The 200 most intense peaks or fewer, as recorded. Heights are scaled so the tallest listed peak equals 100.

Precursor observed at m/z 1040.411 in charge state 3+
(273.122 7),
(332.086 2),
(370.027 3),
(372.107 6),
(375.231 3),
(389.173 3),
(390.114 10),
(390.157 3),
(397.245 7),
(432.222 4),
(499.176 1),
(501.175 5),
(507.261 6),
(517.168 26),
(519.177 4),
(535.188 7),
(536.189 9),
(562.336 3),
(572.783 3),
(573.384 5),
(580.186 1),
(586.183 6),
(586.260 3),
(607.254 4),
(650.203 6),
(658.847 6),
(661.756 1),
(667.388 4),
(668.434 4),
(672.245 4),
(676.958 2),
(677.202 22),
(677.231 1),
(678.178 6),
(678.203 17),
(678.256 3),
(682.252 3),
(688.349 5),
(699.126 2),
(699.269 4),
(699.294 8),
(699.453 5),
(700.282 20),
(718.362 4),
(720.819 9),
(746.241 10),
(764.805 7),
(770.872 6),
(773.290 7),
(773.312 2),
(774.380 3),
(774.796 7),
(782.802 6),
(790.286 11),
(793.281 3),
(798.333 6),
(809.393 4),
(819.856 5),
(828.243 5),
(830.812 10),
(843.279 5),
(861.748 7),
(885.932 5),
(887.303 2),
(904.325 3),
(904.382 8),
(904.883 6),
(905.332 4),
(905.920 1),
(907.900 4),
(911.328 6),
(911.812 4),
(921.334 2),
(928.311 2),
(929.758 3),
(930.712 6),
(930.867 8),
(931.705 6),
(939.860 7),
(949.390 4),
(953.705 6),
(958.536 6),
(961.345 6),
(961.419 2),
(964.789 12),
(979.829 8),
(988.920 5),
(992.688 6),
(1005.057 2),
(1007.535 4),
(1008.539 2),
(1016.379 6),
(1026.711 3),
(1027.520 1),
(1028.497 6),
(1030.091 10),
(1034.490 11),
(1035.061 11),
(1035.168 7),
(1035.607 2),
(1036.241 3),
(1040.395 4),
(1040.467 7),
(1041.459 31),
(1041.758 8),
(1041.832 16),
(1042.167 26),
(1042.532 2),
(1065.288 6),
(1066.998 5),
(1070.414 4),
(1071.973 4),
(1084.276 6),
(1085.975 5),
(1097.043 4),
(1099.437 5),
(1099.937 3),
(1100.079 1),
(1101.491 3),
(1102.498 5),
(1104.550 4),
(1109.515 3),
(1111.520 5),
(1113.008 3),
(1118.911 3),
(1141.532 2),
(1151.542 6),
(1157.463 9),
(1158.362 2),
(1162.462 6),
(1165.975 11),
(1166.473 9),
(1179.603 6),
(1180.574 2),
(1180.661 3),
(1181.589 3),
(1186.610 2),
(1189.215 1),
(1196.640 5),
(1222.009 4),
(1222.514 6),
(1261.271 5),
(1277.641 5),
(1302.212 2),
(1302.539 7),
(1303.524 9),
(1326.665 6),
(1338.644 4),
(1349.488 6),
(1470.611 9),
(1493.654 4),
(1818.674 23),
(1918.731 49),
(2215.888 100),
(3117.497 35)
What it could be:
#1 C(+39.99)TSGQC(+57.02)INPSLVC(+57.02)NGDHDC(+57.02)EDGLDEQR 0.35
Measured neutral mass: 3118.211 Da
Peak assignments:
y3	432.222
y8	961.419
y13 2+	773.290
y16	1918.731
y19	2215.888
y21 2+	1222.009
b3	332.086
b5	517.168
b6	677.202
b7	790.286
b8	904.325
y11-H2O 2+	678.256
y19-H2O 2+	1099.437
b8-NH3	887.303
b10-H2O	1070.414
int(PSLV)	397.245
b6 isotope	678.203
y19-H2O 2+ isotope	1099.937
y21 2+ isotope	1222.514

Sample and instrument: Sample details: extract: PBS wash with protease inhibitors. The sample was digested using trypsin. The experiment used timsTOF Pro as its mass spectrometer.